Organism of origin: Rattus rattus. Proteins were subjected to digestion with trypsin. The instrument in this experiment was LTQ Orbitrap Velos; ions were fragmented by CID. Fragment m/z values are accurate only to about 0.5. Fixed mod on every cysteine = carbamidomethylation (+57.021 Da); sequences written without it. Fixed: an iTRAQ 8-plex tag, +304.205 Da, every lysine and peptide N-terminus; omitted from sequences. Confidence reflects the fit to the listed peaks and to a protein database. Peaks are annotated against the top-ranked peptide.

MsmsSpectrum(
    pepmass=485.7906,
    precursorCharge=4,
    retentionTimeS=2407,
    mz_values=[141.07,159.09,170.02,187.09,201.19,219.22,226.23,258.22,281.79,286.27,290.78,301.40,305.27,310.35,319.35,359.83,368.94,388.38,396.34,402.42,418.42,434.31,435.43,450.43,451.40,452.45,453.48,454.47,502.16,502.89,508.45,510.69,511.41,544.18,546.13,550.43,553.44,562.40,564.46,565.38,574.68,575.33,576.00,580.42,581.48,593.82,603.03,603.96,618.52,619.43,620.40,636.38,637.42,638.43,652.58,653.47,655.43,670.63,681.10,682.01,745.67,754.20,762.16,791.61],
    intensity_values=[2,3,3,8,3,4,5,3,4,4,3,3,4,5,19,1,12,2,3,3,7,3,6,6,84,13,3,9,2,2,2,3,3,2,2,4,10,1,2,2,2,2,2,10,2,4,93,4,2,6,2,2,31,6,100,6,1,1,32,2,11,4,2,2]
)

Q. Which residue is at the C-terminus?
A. Lysine (K).

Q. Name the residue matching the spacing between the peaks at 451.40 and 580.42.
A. Gap: 129.02 | Match: glutamate (E) | Residue mass: 129.04

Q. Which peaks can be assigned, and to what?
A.
mz,ion
451.40,y1
580.42,y2
637.42,y3
319.35,y3^2
368.94,y4^2
553.44,b7^2
603.03,b8^2
652.58,b9^2
681.10,b10^2
745.67,b11^2
619.43,y3-H2O
452.45,y1 13C
581.48,y2 13C
638.43,y3 13C

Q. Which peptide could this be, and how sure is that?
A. ISDDRLTVVGEK (confidence 90%)

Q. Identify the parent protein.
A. ASH2 like histone lysine methyltransferase complex subunit (Ash2l, A0A0G2JT90, Rattus norvegicus), residues 395 to 406.

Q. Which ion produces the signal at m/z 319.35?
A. Peak m/z 319.35 -> y3^2: the last 3 residues (GEK), charge 2+.

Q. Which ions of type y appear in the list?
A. y1, y2, y3 and y4.

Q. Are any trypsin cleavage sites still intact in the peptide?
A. The missed-cleavage count is 1, with no cut after R5.